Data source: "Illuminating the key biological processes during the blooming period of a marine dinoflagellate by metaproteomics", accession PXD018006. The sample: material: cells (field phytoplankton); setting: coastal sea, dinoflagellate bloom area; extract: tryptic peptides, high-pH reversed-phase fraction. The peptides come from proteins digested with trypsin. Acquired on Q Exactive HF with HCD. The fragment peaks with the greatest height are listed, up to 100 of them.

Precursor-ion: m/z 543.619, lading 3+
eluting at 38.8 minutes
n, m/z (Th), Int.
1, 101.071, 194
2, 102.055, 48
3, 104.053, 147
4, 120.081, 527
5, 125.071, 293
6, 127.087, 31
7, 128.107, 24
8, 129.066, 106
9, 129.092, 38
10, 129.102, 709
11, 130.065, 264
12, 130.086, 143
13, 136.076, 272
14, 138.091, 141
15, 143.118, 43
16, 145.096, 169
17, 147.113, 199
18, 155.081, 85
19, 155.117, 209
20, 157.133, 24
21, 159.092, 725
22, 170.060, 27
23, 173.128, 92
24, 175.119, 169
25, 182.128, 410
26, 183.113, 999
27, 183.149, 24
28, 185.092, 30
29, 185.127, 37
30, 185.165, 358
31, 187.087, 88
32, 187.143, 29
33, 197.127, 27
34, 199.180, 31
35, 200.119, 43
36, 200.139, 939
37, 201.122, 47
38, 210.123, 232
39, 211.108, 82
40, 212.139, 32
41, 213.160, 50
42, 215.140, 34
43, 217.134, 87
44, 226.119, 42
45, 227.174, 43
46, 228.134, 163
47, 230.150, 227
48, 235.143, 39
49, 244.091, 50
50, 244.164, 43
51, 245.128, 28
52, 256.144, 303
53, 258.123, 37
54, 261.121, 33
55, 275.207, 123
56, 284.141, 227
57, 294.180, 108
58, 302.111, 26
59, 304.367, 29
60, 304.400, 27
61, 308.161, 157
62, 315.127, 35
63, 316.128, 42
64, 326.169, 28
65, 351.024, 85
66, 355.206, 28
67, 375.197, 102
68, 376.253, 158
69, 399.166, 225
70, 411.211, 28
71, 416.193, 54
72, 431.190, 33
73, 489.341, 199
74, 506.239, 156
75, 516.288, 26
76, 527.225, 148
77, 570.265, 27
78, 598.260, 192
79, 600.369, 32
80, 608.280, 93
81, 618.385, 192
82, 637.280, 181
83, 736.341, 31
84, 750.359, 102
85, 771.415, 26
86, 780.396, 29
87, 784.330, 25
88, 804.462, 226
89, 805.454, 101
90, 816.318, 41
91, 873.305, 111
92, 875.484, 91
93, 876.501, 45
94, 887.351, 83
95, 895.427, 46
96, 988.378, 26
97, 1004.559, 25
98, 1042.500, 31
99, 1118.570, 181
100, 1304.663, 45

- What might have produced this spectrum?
  QVPWDQAWELTKK, probability 0.99

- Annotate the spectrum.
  [(200.14, "a2"), (159.09, "imm W"), (129.10, "y1-H2O"), (210.12, "b2-H2O"), (804.46, "y6"), (399.17, "internal PWD"), (147.11, "y1"), (489.34, "y4"), (101.07, "a1"), (618.39, "y5"), (598.26, "internal PWDQA"), (1118.57, "y9"), (228.13, "b2"), (376.25, "y3"), (308.16, "b3-NH3"), (527.23, "internal PWDQ"), (130.09, "y1-NH3"), (275.21, "y2"), (608.28, "b5-H2O"), (875.48, "y7"), (211.11, "b2-NH3"), (102.06, "imm E"), (1304.66, "y10"), (315.13, "internal DQA"), (600.37, "y5-H2O"), (736.34, "b6-H2O")]

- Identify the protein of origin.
  Alpha-1,4 glucan phosphorylase (PCOR1329_LOCUS20764, A0ABN9RHF7, Prorocentrum cordatum), residues 378 to 390.

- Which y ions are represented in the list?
  y1, y2, y3, y4, y5, y6, y7, y9 and y10.

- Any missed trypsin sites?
  Missed after K12; count 1.

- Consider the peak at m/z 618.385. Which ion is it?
  The ion at m/z 618.385 is y5, corresponding to the last 5 residues (ELTKK), charge 1+.